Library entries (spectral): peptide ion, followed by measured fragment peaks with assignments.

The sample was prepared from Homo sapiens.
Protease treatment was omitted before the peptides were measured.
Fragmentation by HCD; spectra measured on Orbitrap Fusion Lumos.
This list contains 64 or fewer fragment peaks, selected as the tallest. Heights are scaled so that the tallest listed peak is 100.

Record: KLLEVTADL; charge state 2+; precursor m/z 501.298
120.08|16
129.07|7
129.10|12
132.10|70 <y1+>
136.08|20
141.07|5
145.10|5 <int(TA-CO)>
157.13|11
165.05|17
166.09|5
169.06|13
173.09|9 <int(TA)>
182.08|35
183.11|5 <int(VT-H2O)>
183.15|9
186.09|19
187.07|14 <int(AD)>
187.11|5
197.16|6
201.12|24 <int(VT)>
212.09|8
219.13|8
229.12|13 <y2-H2O+>
230.11|14
231.11|5
243.13|6 <int(LE)>
247.11|4
247.13|66 <y2+>
254.15|10
258.14|8
288.12|19 <int(TAD)>
292.13|14
293.11|16
310.14|8
333.71|12 <b6-H2O++>
337.26|5 <b3-H2O+>
342.20|5 <int(LEV)>
355.27|13 <b3+>
356.22|4 <int(LLE)>
372.21|5
387.19|6 <int(VTAD)>
394.16|6
411.19|6
419.21|5 <y4+>
443.22|6
444.28|9
466.30|5 <b4-H2O+>
484.31|16 <b4+>
555.39|12 <a5+>
565.37|6 <b5-H2O+>
583.38|39 <b5+>
629.31|4 <y6-H2O+>
666.42|24 <b6-H2O+>
684.43|24 <b6+>
727.47|8 <a7+>
737.46|11 <b7-H2O+>
743.42|8
755.47|35 <b7+>
771.42|24
790.49|10
817.46|8
842.49|6
852.48|8 <b8-H2O+>
870.49|100 <b8+>
Estimated confidence: 0.99

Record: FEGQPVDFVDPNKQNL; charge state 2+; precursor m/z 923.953
120.08|43 <Imm-F>
127.09|13
129.10|26
155.08|11
169.13|23 <int(PV-CO)>
178.21|13
186.09|12 <int(GQ)>
197.13|10 <int(PV)>
212.10|15 <int(PN)>
213.16|11
246.15|11 <y2+>
249.12|63 <a2+>
277.12|98 <b2+>
297.12|13 <int(EGQ-H2O)>
312.15|34 <int(PVD)>
315.13|10 <int(EGQ)>
323.17|13
334.14|25 <b3+>
340.20|28 <int(PNK)>
351.17|33
356.19|14 <y3-H2O+>
431.23|9
434.20|16 <a4+>
455.22|12 <int(DPNK)>
459.22|13 <int(PVDF)>
462.20|30 <b4+>
468.26|20 <int(PNKQ)>
502.30|11 <y4+>
583.29|10
592.27|16
593.28|23
672.35|9
673.32|27 <int(PVDFVD)>
696.37|20 <y6-NH3+>
712.31|11
713.39|100 <y6+>
740.35|13
792.37|19
803.39|11
811.40|11 <y7-NH3+>
825.40|11
828.42|33 <y7+>
896.47|48
1057.54|11 <y9-NH3+>
1074.56|16 <y9+>
1085.03|9
1123.55|10
1139.56|10
1140.56|31
1141.55|10
1158.59|10
1172.07|10
1189.59|17 <y10+>
1190.58|17
1204.59|14
1235.64|12
1253.62|9
1254.10|12
1254.62|12
1255.61|16
1291.62|9
1368.68|13 <y12-NH3+>
1385.71|69 <y12+>
1439.90|10
Estimated confidence: 0.99